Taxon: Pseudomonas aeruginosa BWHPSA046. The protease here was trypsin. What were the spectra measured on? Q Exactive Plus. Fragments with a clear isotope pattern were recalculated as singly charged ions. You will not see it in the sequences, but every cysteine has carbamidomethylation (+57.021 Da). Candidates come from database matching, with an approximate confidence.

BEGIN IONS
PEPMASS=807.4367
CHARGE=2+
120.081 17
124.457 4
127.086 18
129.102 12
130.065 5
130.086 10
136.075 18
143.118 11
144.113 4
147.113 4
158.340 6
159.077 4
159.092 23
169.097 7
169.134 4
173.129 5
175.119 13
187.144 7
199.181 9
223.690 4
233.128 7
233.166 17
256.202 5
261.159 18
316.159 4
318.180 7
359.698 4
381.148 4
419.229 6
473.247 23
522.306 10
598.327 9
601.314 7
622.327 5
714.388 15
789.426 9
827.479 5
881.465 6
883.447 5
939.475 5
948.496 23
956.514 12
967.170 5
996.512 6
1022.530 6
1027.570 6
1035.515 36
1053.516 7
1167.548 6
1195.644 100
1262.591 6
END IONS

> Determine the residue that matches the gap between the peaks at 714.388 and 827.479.
Difference 113.091, in line with leucine or isoleucine (L/I) (residue mass 113.084).

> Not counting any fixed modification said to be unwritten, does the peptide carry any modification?
No, nothing to report.

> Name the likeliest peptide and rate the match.
LFGTPAAELLQPSNR (firm)

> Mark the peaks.
175.12 → y1
473.25 → y4
601.31 → y5
714.39 → y6
827.48 → y7
956.51 → y8
1195.64 → y11
598.33 → y11²⁺
261.16 → b2
318.18 → b3
419.23 → b4
939.48 → y8-NH3
233.17 → a2
159.08 → int(GT)
169.10 → int(PA)
120.08 → immonium F

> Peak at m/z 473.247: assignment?
You are looking at y4 at m/z 473.247, which corresponds to the last 4 residues (PSNR), charge 1+.

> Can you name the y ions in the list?
y1, y4, y5, y6, y7, y8 and y11.

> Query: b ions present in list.
b2, b3 and b4.

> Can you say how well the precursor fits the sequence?
Theoretical m/z = 807.4359, thus error = +1.0 ppm.